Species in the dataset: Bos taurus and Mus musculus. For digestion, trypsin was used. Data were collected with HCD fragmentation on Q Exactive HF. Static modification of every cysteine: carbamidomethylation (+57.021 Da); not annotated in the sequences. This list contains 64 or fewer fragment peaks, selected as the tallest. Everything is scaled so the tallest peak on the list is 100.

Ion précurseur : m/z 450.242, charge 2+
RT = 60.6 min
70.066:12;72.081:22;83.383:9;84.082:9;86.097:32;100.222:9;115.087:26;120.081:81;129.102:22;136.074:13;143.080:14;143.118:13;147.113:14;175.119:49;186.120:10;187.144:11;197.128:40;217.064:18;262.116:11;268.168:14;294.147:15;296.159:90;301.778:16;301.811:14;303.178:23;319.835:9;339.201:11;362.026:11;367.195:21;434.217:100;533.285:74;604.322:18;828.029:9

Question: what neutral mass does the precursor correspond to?
That works out to 898.469 Da: (m/z − 1.00728) × 2.

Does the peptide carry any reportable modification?
Yes - cyclisation to pyroglutamate on the N-terminus.

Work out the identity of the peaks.
72.081  imm. V
86.097  imm. L/I
115.087  int. AA-CO
143.080  int. AA
175.119  y1
197.128  a2
268.168  a3
296.159  b3
303.178  y2
339.201  a4
367.195  b4
434.217  y3
533.285  y4
604.322  y5

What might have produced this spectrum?
[Gln->pyro-Glu]-QIAAVMQR
Confidence: 99%
Other possibilities: none

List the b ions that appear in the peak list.
b3 and b4.